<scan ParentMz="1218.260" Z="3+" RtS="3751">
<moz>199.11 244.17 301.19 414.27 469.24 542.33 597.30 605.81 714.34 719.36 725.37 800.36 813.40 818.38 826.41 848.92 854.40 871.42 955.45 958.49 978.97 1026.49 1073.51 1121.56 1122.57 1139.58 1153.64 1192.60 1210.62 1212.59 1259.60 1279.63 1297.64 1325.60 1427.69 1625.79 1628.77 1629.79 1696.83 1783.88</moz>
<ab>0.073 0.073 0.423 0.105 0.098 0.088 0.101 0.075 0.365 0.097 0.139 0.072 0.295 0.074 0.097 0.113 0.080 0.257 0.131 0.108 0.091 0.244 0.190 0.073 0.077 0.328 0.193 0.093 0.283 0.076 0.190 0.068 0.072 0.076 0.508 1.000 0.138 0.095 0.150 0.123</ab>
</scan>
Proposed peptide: TPQAAQQTEALASTGSQAQSAPTPAWDEDTAQIGPK
Confidence in the match: 99%
Taxon: Homo sapiens; Neutral mass: 3651.758 Da
Interpreted peaks: 1625.79: y15, 1427.69: y13, 301.19: y3, 1139.58: b11, 813.40: y15 2+, 1210.62: b12, 1026.49: b10, 1073.51: y10, 1259.60: y11, 1696.83: y16, 725.37: b7, 955.45: b9, 1783.88: y17, 848.92: y16 2+, 958.49: y9, 414.27: y4, 597.30: b6, 469.24: b5, 826.41: b8, 1192.60: b12-H2O, 542.33: y5, 1122.57: b11-H2O iso1, 1212.59: precursor-NH3 3+, 244.17: y2, 1121.56: b11-H2O, 199.11: b2, 1297.64: b13, 1279.63: b13-H2O

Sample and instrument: Source organism: Homo sapiens. Recorded for this sample: extract: whole proteome; method: triplex SILAC (light/medium/heavy), basic reversed-phase fractionation, Q Exactive; silac mix: light DMSO, medium lenalidomide 1 uM, heavy lenalidomide 10 uM; fraction: 21. Proteolysis was carried out with trypsin. Fragmentation mode: HCD.